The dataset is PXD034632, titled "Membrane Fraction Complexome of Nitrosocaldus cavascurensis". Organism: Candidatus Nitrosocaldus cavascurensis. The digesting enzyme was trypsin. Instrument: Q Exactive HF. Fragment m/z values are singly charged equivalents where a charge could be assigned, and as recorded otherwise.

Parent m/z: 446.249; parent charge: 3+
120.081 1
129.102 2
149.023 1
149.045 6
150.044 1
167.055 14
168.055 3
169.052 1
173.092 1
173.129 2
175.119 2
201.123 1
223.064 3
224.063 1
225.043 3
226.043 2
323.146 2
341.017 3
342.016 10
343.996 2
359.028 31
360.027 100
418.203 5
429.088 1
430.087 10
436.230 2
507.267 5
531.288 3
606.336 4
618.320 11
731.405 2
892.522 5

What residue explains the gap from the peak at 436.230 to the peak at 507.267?
It works out to 71.037, which fits alanine (A) (residue mass 71.037).

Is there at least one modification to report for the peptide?
No.

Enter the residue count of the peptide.
12 residues.

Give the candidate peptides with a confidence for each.
ANHIAVLSLNER [very strong, 99%]

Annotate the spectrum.
618.320: y5; 418.203: y3; 507.267: b5; 606.336: b6; 531.288: y4; 323.146: b3; 436.230: b4; 731.405: y6; 175.119: y1